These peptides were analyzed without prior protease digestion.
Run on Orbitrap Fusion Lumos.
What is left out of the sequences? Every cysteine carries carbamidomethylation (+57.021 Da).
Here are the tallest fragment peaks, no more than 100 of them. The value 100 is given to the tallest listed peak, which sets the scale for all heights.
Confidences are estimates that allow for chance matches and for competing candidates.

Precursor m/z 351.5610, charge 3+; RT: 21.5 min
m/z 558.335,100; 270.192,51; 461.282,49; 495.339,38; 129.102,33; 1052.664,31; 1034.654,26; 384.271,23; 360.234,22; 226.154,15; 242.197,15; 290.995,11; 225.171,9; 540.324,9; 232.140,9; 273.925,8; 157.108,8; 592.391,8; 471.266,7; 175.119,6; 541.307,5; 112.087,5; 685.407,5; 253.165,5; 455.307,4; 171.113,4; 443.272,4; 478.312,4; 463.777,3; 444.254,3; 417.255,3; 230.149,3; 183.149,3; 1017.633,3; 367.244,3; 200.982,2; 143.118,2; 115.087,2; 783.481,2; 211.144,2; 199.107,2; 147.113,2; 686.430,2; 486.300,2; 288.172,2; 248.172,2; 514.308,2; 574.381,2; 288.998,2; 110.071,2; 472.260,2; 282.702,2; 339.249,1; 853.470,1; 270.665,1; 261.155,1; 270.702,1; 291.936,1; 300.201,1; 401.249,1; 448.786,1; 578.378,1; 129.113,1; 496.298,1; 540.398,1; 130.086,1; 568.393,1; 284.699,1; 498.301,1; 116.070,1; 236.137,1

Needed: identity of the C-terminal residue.
R (arginine).

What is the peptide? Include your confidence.
RLPKPTKGR - 99%

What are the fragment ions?
- y1 +R, 175.12
- y2 +G, 232.14
- y3 +K, 360.23
- y4 +T, 461.28
- y5 +P, 558.34
- y6 +K, 686.43
- y7 +P, 783.48
- y8++ +L, 448.79
- b2 +RL, 270.19
- b3 +P, 367.24
- b4 +K, 495.34
- b4++, 248.17
- b5 +P, 592.39
- y1-H2O, 157.11
- y4-H2O, 443.27
- y4-NH3, 444.25
- y5-H2O, 540.32
- y5-NH3, 541.31
- y5-H2O++, 270.67
- b2-NH3, 253.17
- b4-NH3, 478.31
- b5-H2O, 574.38
- a1, 129.11
- a2, 242.20
- a3, 339.25
- parent, 1052.66
- internal PT-CO, 171.11
- internal LP-CO, 183.15
- internal PT, 199.11
- internal LP, 211.14
- internal PK, 226.15
- internal TK, 230.15
- imm R-NH3, 112.09